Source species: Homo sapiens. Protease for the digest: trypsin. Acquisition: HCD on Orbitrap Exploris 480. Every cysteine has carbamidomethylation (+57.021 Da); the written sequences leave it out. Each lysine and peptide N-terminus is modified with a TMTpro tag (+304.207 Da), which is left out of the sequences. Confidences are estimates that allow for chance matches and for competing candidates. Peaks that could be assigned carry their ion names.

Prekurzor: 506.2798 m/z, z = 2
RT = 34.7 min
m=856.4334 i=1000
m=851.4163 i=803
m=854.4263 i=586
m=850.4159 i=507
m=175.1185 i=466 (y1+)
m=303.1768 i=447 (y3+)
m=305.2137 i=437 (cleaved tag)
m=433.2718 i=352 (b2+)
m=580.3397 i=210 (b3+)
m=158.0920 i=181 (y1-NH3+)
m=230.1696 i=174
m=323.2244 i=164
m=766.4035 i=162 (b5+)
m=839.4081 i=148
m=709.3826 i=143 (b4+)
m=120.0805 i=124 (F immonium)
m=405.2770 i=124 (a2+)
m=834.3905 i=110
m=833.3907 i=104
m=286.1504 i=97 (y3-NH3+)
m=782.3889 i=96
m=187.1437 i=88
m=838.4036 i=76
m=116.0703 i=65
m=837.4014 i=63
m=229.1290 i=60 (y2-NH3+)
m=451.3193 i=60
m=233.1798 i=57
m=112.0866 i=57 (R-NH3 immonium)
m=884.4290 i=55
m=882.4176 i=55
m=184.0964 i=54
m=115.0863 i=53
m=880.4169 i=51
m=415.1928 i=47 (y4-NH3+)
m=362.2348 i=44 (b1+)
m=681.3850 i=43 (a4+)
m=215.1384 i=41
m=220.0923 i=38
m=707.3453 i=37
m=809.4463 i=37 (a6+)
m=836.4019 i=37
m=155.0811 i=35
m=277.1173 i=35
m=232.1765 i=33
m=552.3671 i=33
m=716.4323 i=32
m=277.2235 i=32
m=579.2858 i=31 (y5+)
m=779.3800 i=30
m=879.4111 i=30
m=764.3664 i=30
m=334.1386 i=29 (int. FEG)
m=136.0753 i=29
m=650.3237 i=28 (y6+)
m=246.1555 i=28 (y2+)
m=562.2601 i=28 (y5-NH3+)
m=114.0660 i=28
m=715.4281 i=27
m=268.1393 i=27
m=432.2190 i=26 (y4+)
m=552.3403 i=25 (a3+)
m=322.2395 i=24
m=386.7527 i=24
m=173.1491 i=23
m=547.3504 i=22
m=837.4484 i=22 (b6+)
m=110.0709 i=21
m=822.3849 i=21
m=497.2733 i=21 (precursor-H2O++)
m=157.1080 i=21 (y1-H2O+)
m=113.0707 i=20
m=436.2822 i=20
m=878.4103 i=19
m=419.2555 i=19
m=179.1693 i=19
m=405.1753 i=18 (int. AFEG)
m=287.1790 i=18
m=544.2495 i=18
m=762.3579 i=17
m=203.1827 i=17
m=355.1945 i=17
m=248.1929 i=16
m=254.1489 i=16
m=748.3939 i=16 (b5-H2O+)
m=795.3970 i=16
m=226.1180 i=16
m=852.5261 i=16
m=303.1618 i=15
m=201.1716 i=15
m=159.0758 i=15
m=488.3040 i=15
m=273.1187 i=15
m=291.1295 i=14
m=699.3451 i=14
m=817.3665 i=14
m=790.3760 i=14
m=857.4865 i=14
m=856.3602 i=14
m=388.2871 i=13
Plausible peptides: {"GAFEGAR": "99%"}
Modifications: only the fixed ones | Molecular formula: C38[13C]7H71N11[15N]2O13 | Precursor mass error: -1.9 ppm | Intensity explained: 38% | Stretches of unproven order: none